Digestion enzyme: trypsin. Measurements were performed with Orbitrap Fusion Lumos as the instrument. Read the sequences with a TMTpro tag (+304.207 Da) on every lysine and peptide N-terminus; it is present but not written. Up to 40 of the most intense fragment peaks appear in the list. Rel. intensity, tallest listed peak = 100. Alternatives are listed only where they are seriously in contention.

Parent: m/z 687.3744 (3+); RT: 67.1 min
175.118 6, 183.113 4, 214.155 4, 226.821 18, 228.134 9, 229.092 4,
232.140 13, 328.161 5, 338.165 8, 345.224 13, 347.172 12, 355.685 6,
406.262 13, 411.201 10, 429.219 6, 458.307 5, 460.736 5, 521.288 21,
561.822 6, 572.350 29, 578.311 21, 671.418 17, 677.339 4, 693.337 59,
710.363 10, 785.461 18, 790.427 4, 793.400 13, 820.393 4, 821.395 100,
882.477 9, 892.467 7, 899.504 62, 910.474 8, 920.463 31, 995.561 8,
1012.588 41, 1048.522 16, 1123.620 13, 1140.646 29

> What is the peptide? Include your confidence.
TDGDQVQINNVNILGR
Probability: 0.99

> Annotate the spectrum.
175.118 (y1), 232.140 (y2), 345.224 (y3), 458.307 (y4), 572.350 (y5), 671.418 (y6), 785.461 (y7), 899.504 (y8), 1012.588 (y9), 1140.646 (y10), 406.262 (b1), 521.288 (b2), 578.311 (b3), 693.337 (b4), 821.395 (b5), 920.463 (b6), 1048.522 (b7), 882.477 (y8-NH3), 995.561 (y9-NH3), 1123.620 (y10-NH3), 793.400 (a5), 892.467 (a6), 228.134 (internal QV), 229.092 (internal NN), 328.161 (internal NNV)

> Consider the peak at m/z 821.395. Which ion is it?
At m/z 821.395: b5, corresponding to the first 5 residues (TDGDQ), charge 1+.

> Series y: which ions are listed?
y1, y2, y3, y4, y5, y6, y7, y8, y9 and y10.

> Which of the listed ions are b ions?
b1, b2, b3, b4, b5, b6 and b7.

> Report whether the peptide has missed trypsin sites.
Count: 0.